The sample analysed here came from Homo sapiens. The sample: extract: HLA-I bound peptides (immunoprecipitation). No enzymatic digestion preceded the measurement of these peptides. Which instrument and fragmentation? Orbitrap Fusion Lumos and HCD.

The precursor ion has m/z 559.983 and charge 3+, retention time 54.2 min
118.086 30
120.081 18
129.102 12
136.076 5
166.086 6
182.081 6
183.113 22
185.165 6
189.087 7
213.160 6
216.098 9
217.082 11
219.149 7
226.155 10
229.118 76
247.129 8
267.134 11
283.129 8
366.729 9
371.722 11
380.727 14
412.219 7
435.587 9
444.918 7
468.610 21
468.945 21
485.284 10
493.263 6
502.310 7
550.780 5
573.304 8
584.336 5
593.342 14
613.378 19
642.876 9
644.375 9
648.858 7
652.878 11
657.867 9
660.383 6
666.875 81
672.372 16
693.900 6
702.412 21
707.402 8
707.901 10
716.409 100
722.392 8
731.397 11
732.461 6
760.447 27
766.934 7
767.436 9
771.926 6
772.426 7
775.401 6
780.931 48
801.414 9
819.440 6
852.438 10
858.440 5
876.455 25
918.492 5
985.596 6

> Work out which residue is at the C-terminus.
V = valine.

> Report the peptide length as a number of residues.
Length: 14 residues.

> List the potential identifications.
1. RLSQKFPKAEFVEV | very strong

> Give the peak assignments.
ion	m/z
y1	118.086
y2	247.129
y4	493.263
y8	918.492
b4	485.284
b5	613.378
b6	760.447
b6^2	380.727
b8	985.596
b10^2	593.342
b11^2	666.875
b12^2	716.409
b13^2	780.931
y2-18	229.118
b6-18^2	371.722
b10-18^2	584.336
b11-18^2	657.867
b12-18^2	707.402
b12-17^2	707.901
b13-18^2	771.926
int. SQ	216.098
int. PK	226.155
int. PKAEF	573.304
int. PKAEFV	672.372
imm F	120.081
b13-18^2 M+1	772.426

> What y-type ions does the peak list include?
y1, y2, y4 and y8.